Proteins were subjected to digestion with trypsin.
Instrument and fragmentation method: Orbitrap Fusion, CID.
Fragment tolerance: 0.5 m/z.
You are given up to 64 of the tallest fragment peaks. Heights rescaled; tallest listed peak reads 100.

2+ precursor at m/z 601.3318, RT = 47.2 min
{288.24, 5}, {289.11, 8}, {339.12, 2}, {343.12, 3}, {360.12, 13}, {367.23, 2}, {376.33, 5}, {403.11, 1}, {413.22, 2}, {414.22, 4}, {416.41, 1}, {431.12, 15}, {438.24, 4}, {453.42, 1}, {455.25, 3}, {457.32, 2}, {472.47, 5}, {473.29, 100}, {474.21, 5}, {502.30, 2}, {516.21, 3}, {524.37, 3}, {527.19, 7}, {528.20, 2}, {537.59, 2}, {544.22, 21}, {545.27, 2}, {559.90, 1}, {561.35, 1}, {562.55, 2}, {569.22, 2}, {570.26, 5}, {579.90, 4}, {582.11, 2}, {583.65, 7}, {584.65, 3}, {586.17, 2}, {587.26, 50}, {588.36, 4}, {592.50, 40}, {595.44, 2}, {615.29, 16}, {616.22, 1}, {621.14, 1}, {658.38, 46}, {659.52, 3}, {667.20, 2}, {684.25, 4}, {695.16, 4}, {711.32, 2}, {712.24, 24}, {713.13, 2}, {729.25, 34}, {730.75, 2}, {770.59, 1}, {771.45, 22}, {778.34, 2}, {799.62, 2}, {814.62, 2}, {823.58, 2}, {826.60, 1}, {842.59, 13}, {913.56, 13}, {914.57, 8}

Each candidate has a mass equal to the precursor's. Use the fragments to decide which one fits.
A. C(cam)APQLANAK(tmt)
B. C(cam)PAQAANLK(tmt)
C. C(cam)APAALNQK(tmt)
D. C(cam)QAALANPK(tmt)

Option D, C(cam)QAALANPK(tmt). The matched b and y ions number 5 for A, 6 for B, 3 for C and 15 for D.

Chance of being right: 99%
Fragment assignments: b(2) at 289.11; b(3)-NH3 at 343.12; b(3) at 360.12; y(1) at 376.33; b(4)-NH3 at 414.22; b(4) at 431.12; y(2)-H2O at 455.25; y(7)++ at 457.32; y(2) at 473.29; y(2) M+1 at 474.21; a(5) at 516.21; b(5)-NH3 at 527.19; b(5)-NH3 M+1 at 528.20; b(5) at 544.22; b(5) M+1 at 545.27; y(3)-NH3 at 570.26; y(3) at 587.26; y(3) M+1 at 588.36; prec-H2O++ at 592.50; b(6) at 615.29; b(6) M+1 at 616.22; y(4) at 658.38; y(4) M+1 at 659.52; b(7)-H2O at 711.32; b(7)-NH3 at 712.24; b(7)-NH3 M+1 at 713.13; b(7) at 729.25; y(5) at 771.45; y(6) at 842.59; y(7) at 913.56; y(7) M+1 at 914.57